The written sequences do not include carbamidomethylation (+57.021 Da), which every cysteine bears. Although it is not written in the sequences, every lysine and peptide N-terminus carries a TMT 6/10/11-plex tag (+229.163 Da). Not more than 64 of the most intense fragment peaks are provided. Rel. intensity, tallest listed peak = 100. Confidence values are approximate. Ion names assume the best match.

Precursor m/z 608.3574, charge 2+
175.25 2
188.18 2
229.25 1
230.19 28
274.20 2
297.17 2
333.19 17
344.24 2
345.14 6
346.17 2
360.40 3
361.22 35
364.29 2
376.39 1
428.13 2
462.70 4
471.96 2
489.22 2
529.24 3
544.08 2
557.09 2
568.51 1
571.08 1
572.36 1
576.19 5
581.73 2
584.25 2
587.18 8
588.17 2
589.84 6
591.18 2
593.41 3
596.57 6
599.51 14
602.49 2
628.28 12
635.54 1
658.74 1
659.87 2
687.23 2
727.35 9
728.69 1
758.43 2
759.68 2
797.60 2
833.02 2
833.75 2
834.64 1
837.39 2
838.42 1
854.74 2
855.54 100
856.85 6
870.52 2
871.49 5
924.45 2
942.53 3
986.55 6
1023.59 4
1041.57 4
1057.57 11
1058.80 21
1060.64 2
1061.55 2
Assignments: [(175.25, "y1"), (758.43, "y7"), (855.54, "y8"), (529.24, "b3"), (628.28, "b4"), (727.35, "b5"), (942.53, "b7"), (1041.57, "b8"), (1023.59, "b8-H2O"), (333.19, "a1"), (361.22, "y3 or b1"), (599.51, "prec-H2O++")]
ID: MPAVVQSVR (99%)
Formula: C50[13C]4H95N14[15N]O14S | Error: -0.5 ppm | Matched intensity: 53% | Bond coverage: 7 of 8 | Source protein: Heat shock protein 70 (PAPYR_2959, A0ABQ8URM6) | Location: 365-373 | Species: Paratrimastix pyriformis | Neutral mass: 1214.700 Da | Order not fixed by the main ion series: Q6-S7

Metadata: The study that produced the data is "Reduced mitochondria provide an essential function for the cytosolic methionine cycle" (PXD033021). Source species: Paratrimastix pyriformis. Cleavage enzyme: trypsin. MS2 spectra: CID, acquired on Orbitrap Fusion. Low-resolution MS/MS; allow 0.5 m/z on fragment masses.